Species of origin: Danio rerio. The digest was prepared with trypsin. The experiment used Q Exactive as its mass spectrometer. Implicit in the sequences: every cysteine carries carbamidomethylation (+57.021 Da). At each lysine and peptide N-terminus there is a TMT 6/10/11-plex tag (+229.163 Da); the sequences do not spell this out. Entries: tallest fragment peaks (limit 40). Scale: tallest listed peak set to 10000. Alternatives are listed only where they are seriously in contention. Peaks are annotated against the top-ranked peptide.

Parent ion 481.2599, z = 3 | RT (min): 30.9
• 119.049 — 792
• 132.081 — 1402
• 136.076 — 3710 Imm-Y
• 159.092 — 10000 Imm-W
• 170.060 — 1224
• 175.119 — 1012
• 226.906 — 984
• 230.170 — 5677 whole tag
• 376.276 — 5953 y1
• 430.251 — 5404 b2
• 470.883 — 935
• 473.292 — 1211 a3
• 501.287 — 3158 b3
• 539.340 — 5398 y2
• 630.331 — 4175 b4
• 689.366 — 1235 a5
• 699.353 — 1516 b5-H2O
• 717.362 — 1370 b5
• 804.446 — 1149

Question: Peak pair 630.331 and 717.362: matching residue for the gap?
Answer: Delta = 87.031; match: serine (S) (residue mass 87.032).

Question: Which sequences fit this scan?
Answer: AEAESWYK - confident, 99%

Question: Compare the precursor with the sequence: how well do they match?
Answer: Calculated m/z 481.2624 implies an error of -5.3 ppm.